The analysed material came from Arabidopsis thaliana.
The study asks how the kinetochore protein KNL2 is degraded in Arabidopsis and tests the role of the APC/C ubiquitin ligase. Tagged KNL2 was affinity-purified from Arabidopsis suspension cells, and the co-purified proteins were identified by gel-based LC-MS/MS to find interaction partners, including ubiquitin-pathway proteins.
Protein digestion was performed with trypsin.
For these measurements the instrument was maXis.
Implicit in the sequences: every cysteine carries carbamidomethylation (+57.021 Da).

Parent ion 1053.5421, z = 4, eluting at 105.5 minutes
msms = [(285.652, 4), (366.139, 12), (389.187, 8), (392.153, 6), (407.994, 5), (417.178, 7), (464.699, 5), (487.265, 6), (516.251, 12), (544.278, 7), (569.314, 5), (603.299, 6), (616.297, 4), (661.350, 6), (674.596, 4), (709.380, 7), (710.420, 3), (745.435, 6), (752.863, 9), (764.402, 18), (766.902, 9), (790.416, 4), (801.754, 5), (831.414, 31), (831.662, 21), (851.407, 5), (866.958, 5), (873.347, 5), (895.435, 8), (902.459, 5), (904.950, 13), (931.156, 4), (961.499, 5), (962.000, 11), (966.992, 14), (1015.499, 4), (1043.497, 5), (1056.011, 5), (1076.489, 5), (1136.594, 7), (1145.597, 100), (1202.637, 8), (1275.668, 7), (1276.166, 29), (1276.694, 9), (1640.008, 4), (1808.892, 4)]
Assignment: DMGIVTSFQNILDNIFIPLFEATVDPDSHPQLHVFLK 0.90
Mods: none; Chemical formula: C195H296N46O56S; Precursor mass error: -1.3 ppm; Share of listed intensity explained: 42%; Backbone bonds with an ion: 11 of 36; From protein: AMP deaminase (AMPD, O80452); Position in protein: 556-592
Assigned peaks: 709.380 -> y12++, 766.902 -> y13++, 866.958 -> y15++, 902.459 -> y16++, 966.992 -> y17++, 1145.597 -> y20++, 801.754 -> y21+++, 1275.668 -> y22++, 417.178 -> b4+, 516.251 -> b5+, 851.407 -> b8+, 1808.892 -> b16+, 1136.594 -> y20-H2O++, 1076.489 -> b10-NH3+, 389.187 -> a4+